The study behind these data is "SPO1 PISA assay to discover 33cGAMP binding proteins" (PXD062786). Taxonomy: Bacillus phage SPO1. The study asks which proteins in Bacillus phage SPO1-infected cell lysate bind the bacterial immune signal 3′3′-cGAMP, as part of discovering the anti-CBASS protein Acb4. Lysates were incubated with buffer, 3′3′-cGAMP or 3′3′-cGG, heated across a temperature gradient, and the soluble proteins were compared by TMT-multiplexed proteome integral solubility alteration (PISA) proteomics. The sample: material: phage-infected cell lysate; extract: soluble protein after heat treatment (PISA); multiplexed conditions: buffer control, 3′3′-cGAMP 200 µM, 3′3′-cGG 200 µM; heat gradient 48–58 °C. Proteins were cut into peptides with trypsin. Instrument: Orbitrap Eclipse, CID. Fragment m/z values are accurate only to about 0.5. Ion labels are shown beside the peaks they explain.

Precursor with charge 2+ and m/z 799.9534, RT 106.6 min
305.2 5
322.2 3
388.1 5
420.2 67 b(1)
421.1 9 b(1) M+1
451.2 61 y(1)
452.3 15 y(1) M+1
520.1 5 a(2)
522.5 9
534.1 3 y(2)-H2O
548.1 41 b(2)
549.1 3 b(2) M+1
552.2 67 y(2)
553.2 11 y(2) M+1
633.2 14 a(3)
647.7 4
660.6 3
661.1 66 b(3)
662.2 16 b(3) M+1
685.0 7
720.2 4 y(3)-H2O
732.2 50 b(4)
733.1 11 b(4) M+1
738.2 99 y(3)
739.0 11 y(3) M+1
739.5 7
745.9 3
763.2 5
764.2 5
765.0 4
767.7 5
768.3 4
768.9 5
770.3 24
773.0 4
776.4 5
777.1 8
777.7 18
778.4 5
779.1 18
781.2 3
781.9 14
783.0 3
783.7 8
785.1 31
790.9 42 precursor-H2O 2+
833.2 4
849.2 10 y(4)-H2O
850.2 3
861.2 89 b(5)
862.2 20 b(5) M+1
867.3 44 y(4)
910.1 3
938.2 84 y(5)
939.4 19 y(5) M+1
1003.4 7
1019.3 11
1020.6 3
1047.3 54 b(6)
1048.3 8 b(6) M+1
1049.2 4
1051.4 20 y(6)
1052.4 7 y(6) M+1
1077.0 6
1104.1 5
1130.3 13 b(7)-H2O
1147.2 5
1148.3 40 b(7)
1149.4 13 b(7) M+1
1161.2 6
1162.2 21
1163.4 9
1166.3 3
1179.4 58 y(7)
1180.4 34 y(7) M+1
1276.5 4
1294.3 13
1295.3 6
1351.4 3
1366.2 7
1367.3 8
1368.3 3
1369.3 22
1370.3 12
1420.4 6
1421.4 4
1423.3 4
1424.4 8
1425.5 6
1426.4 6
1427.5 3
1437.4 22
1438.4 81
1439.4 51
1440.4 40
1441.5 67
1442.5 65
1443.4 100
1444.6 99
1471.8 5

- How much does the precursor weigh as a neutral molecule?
  The neutral mass is 1597.892 Da, from (m/z − 1.00728) × 2.

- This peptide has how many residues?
  Number of residues: 8.

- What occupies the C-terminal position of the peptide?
  K (lysine).

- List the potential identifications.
    (+304.21)-DQIAEWTK(+304.21)	confident, 99%

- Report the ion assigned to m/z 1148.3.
  The peak at m/z 1148.3 is the ion b(7), which here means the first 7 residues (DQIAEWT), charge 1+.

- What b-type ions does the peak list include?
  b1, b2, b3, b4, b5, b6 and b7.

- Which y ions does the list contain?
  y1, y2, y3, y4, y5, y6 and y7.

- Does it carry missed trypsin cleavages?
  No missed sites.